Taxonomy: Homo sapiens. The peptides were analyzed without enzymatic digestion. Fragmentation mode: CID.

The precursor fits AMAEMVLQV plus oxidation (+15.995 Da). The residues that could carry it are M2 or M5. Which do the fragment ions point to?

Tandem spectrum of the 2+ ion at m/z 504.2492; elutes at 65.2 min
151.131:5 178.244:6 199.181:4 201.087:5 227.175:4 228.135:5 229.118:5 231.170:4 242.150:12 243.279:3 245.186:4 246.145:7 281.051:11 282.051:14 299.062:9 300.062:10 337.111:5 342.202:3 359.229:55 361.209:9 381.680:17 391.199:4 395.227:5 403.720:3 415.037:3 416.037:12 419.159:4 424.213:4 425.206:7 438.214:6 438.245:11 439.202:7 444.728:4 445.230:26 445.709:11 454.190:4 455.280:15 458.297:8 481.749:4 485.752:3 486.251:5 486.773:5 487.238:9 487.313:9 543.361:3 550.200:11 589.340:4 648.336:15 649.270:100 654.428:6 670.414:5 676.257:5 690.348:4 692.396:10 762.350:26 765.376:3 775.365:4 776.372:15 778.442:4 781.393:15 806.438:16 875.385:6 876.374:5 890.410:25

Localization to M2 is in line with b4+ at 419.159 and y5+ at 589.340; localization to M5 is not. The modification is on M2: AM[Oxidation]AEMVLQV.

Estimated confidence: highly likely, 95%
Ion assignments: 649.27 b6+, 359.23 y3+, 762.35 b7+, 890.41 b8+, 550.20 b5+, 458.30 y4+, 246.15 y2+, 229.12 y2-NH3+, 228.14 y2-H2O+, 589.34 y5+, 419.16 b4+, 342.20 y3-NH3+